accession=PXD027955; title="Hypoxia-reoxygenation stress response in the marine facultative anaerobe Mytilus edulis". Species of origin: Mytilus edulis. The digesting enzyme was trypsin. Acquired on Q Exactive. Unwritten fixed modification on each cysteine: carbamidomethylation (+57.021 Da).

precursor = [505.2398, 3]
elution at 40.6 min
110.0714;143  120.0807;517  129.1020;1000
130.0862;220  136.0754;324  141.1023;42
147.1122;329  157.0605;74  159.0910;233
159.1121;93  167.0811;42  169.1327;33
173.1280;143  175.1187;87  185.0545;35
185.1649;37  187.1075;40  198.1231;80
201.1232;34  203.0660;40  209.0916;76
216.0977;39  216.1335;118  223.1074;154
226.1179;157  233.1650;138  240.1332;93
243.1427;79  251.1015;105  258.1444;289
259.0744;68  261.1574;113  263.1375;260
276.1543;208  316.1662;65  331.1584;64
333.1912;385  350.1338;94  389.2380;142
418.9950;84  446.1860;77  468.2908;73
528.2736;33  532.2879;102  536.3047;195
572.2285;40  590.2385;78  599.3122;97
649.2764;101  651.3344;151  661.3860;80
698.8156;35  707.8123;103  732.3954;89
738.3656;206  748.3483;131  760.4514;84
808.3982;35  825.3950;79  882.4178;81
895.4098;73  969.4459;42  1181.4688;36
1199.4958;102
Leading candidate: VSKDDSGSSDFIEK (99%)
Molecular formula: C63H100N16O27; Measured neutral mass: 1512.698 Da; Residues whose order the peaks leave open: none
Fragment assignments:
m/z 120.0807: immonium F
m/z 129.1020: y1-H2O
m/z 130.0862: y1-NH3
m/z 147.1122: y1
m/z 159.1121: a2
m/z 187.1075: b2
m/z 258.1444: y2-H2O
m/z 276.1543: y2
m/z 331.1584: internal SKD
m/z 350.1338: internal SDF
m/z 389.2380: y3
m/z 446.1860: internal SKDD
m/z 536.3047: y4
m/z 651.3344: y5
m/z 698.8156: y13-H2O^2
m/z 707.8123: y13^2
m/z 738.3656: y6
m/z 825.3950: y7
m/z 882.4178: y8
m/z 969.4459: y9
m/z 1199.4958: y11